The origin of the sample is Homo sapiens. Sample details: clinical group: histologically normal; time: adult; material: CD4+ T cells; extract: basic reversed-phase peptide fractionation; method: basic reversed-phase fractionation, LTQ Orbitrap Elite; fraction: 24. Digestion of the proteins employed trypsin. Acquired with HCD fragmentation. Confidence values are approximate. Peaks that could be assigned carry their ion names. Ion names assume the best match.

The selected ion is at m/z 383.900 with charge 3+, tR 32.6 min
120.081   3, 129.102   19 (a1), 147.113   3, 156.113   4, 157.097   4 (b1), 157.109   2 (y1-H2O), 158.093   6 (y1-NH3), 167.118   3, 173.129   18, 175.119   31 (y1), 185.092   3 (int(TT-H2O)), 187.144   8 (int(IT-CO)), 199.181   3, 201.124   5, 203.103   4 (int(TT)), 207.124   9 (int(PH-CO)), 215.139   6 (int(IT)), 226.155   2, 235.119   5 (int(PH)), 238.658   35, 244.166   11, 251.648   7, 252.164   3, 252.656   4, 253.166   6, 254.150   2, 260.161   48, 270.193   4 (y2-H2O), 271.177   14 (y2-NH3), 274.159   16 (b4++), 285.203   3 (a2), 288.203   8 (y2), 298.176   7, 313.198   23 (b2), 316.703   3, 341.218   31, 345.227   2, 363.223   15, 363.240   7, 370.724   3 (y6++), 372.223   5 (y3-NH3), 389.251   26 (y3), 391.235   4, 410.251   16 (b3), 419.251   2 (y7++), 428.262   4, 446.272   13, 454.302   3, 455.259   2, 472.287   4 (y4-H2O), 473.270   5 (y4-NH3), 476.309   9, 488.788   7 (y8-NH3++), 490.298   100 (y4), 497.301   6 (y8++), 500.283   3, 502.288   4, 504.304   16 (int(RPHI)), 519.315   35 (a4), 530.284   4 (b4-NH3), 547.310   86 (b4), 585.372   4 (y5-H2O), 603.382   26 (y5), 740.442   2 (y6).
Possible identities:
1) (carb)-IRPHITTLR | 99%
Mods: carbamylation on the N-terminus
Formula: C50H88N18O13
Cleavages seen: 8 of 8
Organism: Homo sapiens
Measured neutral mass: 1148.678 Da
Order not fixed by the main ion series: none